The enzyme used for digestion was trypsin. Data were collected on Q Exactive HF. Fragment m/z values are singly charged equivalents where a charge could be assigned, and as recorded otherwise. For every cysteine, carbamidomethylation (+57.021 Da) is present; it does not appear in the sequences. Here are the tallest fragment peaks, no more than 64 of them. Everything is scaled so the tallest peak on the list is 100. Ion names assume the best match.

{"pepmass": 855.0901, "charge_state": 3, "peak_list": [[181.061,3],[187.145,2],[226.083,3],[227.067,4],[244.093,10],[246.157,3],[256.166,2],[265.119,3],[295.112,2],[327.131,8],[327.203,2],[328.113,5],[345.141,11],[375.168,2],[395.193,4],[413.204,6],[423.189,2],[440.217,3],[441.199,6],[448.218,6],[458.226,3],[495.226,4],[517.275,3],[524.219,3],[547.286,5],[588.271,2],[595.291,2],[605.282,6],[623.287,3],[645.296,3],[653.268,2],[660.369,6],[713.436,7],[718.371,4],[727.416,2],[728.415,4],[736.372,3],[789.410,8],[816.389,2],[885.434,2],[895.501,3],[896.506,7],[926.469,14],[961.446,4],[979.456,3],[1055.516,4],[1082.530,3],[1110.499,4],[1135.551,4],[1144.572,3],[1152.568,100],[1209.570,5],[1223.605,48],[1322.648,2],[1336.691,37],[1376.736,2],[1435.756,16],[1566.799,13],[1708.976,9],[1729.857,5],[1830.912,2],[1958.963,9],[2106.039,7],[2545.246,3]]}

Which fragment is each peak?
226.083 (b2-H2O+) | 227.067 (b2-NH3+) | 244.093 (b2+) | 265.119 (internal TY) | 295.112 (internal YM) | 327.131 (b3-H2O+) | 328.113 (b3-NH3+) | 345.141 (b3+) | 440.217 (b4-H2O+) | 441.199 (b4-NH3+) | 448.218 (y4+) | 458.226 (b4+) | 495.226 (internal TYMV) | 547.286 (y5+) | 588.271 (b5-NH3+) | 645.296 (b6-NH3+) | 660.369 (y6+) | 789.410 (y7+) | 816.389 (b8-H2O+) | 926.469 (y8+) | 979.456 (b9-H2O+) | 1055.516 (y9+) | 1110.499 (b10-H2O+) | 1135.551 (y10-NH3+) | 1152.568 (y10+) | 1209.570 (b11-H2O+) | 1223.605 (y11+) | 1322.648 (b12-H2O+) | 1336.691 (y12+) | 1435.756 (y13+) | 1566.799 (y14+) | 1729.857 (y15+) | 1830.912 (y16+) | 1958.963 (y18+) | 2106.039 (y19+)

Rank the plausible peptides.
QDTLFGATYMVLAPEHELVSGER, 99%

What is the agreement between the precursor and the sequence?
Taking 855.0881 as the calculated m/z, the error equals +2.4 ppm.

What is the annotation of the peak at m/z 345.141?
Identity of m/z 345.141: b3+ - the first 3 residues (QDT), charge 1+.